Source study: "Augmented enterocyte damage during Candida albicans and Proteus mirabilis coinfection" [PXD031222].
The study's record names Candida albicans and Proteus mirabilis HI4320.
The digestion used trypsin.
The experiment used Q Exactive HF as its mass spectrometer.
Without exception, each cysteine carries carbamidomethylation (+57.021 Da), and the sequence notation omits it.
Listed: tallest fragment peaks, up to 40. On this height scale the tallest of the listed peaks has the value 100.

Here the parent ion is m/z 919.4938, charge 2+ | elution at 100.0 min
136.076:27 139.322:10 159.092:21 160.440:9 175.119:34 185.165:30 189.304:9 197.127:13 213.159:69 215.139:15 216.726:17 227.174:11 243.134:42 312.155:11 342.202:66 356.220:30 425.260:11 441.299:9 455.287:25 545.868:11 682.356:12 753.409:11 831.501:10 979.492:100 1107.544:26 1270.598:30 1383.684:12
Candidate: VLEILYQPEAAGELHR, 99%
Molecular formula: C83H132N22O25
Theoretical neutral mass: 1836.9734 Da
Intensity explained: 78%
Protein match: Regulator of nucleoside diphosphate kinase (rnk, B4EX42)
Residues: 121-136
Taxon: Proteus mirabilis
Observed mass: 1836.973 Da
Stretches of unproven order: V1-L2, P8-E9, A11-E13, L14-H15
Peak identities: 136.076 [imm Y], 175.119 [y1], 185.165 [a2], 213.159 [b2], 215.139 [internal LE-CO], 227.174 [internal IL], 243.134 [internal LE], 342.202 [b3], 425.260 [y3], 455.287 [b4], 682.356 [y6], 753.409 [y7], 979.492 [y9], 1107.544 [y10], 1270.598 [y11], 1383.684 [y12]